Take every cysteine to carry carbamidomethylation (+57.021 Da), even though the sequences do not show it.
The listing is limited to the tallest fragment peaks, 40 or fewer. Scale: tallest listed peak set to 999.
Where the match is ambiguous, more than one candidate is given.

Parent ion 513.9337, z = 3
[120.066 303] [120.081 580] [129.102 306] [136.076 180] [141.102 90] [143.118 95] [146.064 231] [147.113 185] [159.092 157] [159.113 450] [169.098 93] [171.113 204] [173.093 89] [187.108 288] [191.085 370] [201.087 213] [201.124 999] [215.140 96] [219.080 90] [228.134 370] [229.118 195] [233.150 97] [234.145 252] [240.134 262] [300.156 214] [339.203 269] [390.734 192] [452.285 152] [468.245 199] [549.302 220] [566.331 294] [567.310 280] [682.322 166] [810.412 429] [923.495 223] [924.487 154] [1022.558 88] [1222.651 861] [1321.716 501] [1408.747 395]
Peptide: MSVAEVLKDFWSK
Conf.: 99%
Alternatives: n/a
Modifications: none
Elemental formula: C71H110N16O20S
Calculated monoisotopic mass: 1538.7803 Da
Precursor error: -0.7 ppm
Backbone bonds with an ion: 9 of 12
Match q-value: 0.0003
Taxon: Nematostella vectensis
Precursor neutral mass: 1538.779 Da
Stretches of unproven order: A4-E5, D9-W11
Annotated peaks: [(201.124, "int EV-CO"), (1222.651, "y10"), (120.081, "imm(F)"), (1321.716, "y11"), (159.113, "int SV-CO"), (810.412, "y6"), (1408.747, "y12"), (191.085, "a2"), (129.102, "y1-H2O"), (187.108, "int SV"), (567.310, "y9-H2O++"), (234.145, "y2"), (923.495, "y7"), (300.156, "int VAE"), (201.087, "int AE"), (171.113, "int VA"), (229.118, "int EV"), (147.113, "y1"), (682.322, "y5"), (159.092, "imm(W)"), (143.118, "int VA-CO"), (169.098, "int SV-H2O"), (219.080, "b2"), (173.093, "int AE-CO"), (1022.558, "y8")]

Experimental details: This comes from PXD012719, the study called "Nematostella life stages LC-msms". Sample: Nematostella vectensis. The protein sample was treated with trypsin for digestion. Analysis was carried out on Q Exactive. Fragment m/z values are singly charged equivalents where a charge could be assigned, and as recorded otherwise.